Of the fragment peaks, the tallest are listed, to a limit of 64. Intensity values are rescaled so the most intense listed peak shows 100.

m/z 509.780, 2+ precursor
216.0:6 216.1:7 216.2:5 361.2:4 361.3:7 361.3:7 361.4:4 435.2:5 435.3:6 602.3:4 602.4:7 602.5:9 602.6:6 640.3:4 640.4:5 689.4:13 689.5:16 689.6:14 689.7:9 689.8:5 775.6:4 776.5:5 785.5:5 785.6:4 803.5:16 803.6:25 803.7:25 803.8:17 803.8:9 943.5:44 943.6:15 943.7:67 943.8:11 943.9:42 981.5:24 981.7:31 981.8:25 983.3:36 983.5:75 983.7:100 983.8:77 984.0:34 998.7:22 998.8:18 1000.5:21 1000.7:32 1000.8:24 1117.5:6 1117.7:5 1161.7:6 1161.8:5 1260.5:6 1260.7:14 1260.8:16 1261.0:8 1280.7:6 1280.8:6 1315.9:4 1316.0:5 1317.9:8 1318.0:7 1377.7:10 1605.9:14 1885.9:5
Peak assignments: 361.3 = y3, 602.5 = y5, 689.5 = y6, 803.6 = y7, 216.1 = b2, 785.5 = y7-H2O, 640.4 = b6-H2O
Peptide matches:
1. TNNSIQTLK	70%

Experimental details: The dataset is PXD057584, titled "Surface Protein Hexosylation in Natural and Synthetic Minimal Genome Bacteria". The study's record names Mycoplasmoides genitalium G37 and Mycoplasma mycoides subsp. capri str. GM12. Protein digestion was performed with trypsin. These spectra were measured on LTQ Orbitrap Velos Pro. MS2 resolution: low (0.5 m/z tolerance).